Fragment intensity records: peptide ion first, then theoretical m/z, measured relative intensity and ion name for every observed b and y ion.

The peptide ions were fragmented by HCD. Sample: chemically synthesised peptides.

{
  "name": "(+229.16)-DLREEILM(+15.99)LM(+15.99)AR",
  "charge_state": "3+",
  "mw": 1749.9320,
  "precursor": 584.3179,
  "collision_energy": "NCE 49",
  "mz": [175.119, 246.156, 307.695, 345.197, 372.216, 436.737, 458.281, 493.279, 506.276, 549.821, 614.382, 623.339, 647.336, 872.468, 985.552, 1098.636],
  "RelativeIntensity": [94, 23, 26, 100, 13, 90, 24, 40, 2, 40, 5, 7, 7, 7, 5, 3],
  "ann": ["y1", "y2", "b3^2", "b1", "b4^2", "b5^2", "b2", "b6^2", "y4", "b7^2", "b3", "b8^2", "y10^2", "b5", "b6", "b7"]
}

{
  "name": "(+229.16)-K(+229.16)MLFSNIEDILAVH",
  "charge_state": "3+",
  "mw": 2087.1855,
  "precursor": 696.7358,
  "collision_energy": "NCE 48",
  "mz": [156.077, 255.145, 294.218, 326.182, 359.738, 416.280, 489.814, 533.330, 587.428, 590.352, 646.894, 711.415, 718.469, 768.928, 831.553, 978.621, 1065.653, 1179.696],
  "RelativeIntensity": [100, 9, 7, 2, 12, 21, 15, 18, 7, 44, 7, 6, 4, 19, 3, 2, 1, 3],
  "ann": ["y1", "y2", "b1^2", "y3", "b2^2", "b3^2", "b4^2", "b5^2", "b1", "b6^2", "b7^2", "b8^2", "b2", "b9^2", "b3", "b4", "b5", "b6"]
}

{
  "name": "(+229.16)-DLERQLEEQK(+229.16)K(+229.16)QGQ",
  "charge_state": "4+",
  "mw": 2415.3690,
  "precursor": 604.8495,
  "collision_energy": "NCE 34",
  "mz": [147.076, 204.098, 345.197, 372.216, 436.245, 458.281, 492.787, 523.840, 557.309, 576.661, 587.324, 587.869, 610.691, 621.830, 652.390, 653.706, 685.859, 689.414, 691.400, 695.747, 716.912, 738.433, 743.425, 773.454, 837.483],
  "RelativeIntensity": [21, 7, 100, 54, 11, 29, 7, 11, 25, 11, 54, 43, 32, 18, 46, 7, 4, 14, 54, 4, 50, 7, 14, 36, 18],
  "ann": ["y1", "y2", "b1", "b4^2", "b5^2", "b2", "b6^2", "y5^2", "b7^2", "b10^3", "b3", "y6^2", "y11^3", "b8^2", "y7^2", "y12^3", "b9^2", "y4", "y13^3", "b11^3", "y8^2", "b12^3", "b4", "y9^2", "y10^2"]
}

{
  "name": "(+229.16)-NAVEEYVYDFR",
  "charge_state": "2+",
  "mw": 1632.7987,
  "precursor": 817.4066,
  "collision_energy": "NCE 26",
  "mz": [175.119, 322.187, 344.213, 415.250, 514.319, 643.361, 772.404, 862.409, 935.467, 991.452, 1034.536, 1120.495, 1197.599, 1219.563, 1290.600, 1312.626],
  "RelativeIntensity": [7, 100, 7, 7, 7, 7, 12, 5, 10, 2, 10, 5, 2, 2, 5, 41],
  "ann": ["y1", "y2", "b1", "b2", "b3", "b4", "b5", "y6", "b6", "y7", "b7", "y8", "b8", "y9", "y10", "b9"]
}

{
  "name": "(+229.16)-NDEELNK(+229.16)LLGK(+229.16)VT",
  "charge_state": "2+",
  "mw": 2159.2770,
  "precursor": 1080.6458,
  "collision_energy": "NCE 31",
  "mz": [344.213, 459.240, 576.392, 588.283, 633.413, 651.359, 665.945, 707.901, 717.325, 722.487, 746.497, 764.443, 787.008, 792.953, 830.409, 851.529, 859.581, 909.043, 944.452, 971.582, 1021.117, 1216.839, 1301.710, 1330.882, 1414.794, 1443.966, 1527.878, 1702.052],
  "RelativeIntensity": [8, 27, 6, 7, 30, 2, 7, 5, 12, 8, 17, 13, 9, 2, 8, 35, 11, 6, 7, 78, 100, 4, 11, 6, 11, 5, 11, 6],
  "ann": ["b1", "b2", "y3", "b3", "y4", "b7^2", "y8^2", "b8^2", "b4", "y9^2", "y5", "b9^2", "y10^2", "b10^2", "b5", "y11^2", "y6", "y12^2", "b6", "b11^2", "b12^2", "y7", "b7", "y8", "b8", "y9", "b9", "y11"]
}

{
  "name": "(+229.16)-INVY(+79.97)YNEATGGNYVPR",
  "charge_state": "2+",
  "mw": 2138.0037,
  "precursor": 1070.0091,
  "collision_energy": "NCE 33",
  "mz": [175.119, 272.172, 343.254, 371.240, 457.297, 534.303, 556.366, 648.346, 705.368, 762.389, 799.395, 863.437, 934.474, 962.459, 1063.517, 1076.502, 1177.560, 1205.544, 1276.581, 1340.623, 1377.629, 1434.650, 1491.672, 1583.653, 1605.715, 1682.721, 1768.778, 1796.764, 1867.847, 1964.899],
  "RelativeIntensity": [15, 99, 100, 24, 81, 15, 49, 9, 11, 28, 30, 21, 46, 16, 15, 15, 22, 22, 15, 24, 3, 3, 2, 17, 7, 11, 4, 18, 10, 4],
  "ann": ["y1", "y2", "b1", "y3", "b2", "y4", "b3", "y5", "y6", "y7", "b4", "y8", "y9", "b5", "y10", "b6", "y11", "b7", "b8", "y12", "b9", "b10", "b11", "y13", "b12", "y14", "b13", "y15", "b14", "b15"]
}

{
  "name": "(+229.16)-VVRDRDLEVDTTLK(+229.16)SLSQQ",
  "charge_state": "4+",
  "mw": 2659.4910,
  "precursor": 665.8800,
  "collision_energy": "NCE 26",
  "mz": [147.076, 275.135, 324.193, 362.167, 475.251, 476.267, 485.785, 543.632, 562.283, 581.326, 700.412, 713.896, 729.423, 767.118, 796.128, 814.944, 838.815, 919.541],
  "RelativeIntensity": [56, 15, 7, 22, 4, 33, 11, 11, 7, 11, 81, 11, 30, 100, 56, 4, 63, 7],
  "ann": ["y1", "y2", "b6^3", "y3", "y4", "b10^3", "b6^2", "b12^3", "y5", "b13^3", "b14^3", "b10^2", "b15^3", "b16^3", "b17^3", "b12^2", "b18^3", "y6"]
}

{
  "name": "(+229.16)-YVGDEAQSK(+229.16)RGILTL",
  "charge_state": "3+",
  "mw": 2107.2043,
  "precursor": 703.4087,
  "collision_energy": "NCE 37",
  "mz": [132.102, 233.150, 393.234, 492.302, 515.353, 549.323, 558.869, 658.417, 664.350, 672.440, 718.893, 722.938, 780.451, 793.393, 808.962, 858.496, 864.430],
  "RelativeIntensity": [8, 31, 65, 27, 5, 15, 5, 39, 100, 20, 13, 65, 5, 37, 19, 21, 19],
  "ann": ["y1", "y2", "b1", "b2", "y7^2", "b3", "y8^2", "y10^2", "b4", "y6", "b9^2", "y11^2", "y12^2", "b5", "y13^2", "y14^2", "b6"]
}